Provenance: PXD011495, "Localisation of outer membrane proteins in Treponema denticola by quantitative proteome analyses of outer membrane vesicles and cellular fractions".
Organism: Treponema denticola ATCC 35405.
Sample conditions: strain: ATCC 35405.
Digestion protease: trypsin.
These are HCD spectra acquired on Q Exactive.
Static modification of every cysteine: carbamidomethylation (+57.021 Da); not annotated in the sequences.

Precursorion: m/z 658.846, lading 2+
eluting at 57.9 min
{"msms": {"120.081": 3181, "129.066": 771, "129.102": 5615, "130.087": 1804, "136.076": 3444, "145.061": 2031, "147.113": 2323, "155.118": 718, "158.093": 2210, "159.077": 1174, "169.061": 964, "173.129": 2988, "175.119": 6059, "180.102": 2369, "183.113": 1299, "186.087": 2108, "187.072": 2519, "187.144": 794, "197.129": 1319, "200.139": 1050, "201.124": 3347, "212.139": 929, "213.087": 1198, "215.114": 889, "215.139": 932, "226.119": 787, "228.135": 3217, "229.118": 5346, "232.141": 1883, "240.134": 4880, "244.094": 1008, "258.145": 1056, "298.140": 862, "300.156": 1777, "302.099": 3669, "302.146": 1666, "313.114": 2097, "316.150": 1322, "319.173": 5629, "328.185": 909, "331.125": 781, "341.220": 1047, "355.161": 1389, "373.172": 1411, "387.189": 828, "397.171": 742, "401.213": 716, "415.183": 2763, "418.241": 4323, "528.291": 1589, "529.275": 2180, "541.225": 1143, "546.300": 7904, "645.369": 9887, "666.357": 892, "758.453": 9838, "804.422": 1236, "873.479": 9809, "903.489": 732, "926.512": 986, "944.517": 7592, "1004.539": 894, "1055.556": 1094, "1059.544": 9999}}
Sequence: GSIDADLVQVSGR
Conf.: 99%
Cleavages seen: 11 of 12
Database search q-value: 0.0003
Organism: Treponema denticola
Residues the ladder does not order: G1-S2
Annotated peaks: 145.06 b2+ | 158.09 y1-NH3+ | 159.08 internal-DA-CO | 173.13 internal-SI-CO | 175.12 y1+ | 183.11 internal-SI-H2O | 187.07 internal-DA | 200.14 internal-VQ-CO | 201.12 internal-SI | 215.11 y2-NH3+ | 228.14 internal-VQ | 229.12 internal-ID | 232.14 y2+ | 240.13 b3-H2O+ | 258.15 b3+ | 298.14 internal-SID-H2O | 300.16 internal-IDA | 302.10 internal-DAD | 302.15 y3-NH3+ | 316.15 internal-SID | 319.17 y3+ | 328.19 internal-DLV | 341.22 internal-LVQ | 355.16 b4-H2O+ | 373.17 b4+ | 387.19 internal-SIDA | 401.21 y4-NH3+ | 415.18 internal-IDAD | 418.24 y4+ | 528.29 y5-H2O+ | 529.28 y5-NH3+ | 541.23 b6-H2O+ | 546.30 y5+ | 645.37 y6+ | 758.45 y7+ | 873.48 y8+ | 926.51 y9-H2O+ | 944.52 y9+ | 1059.54 y10+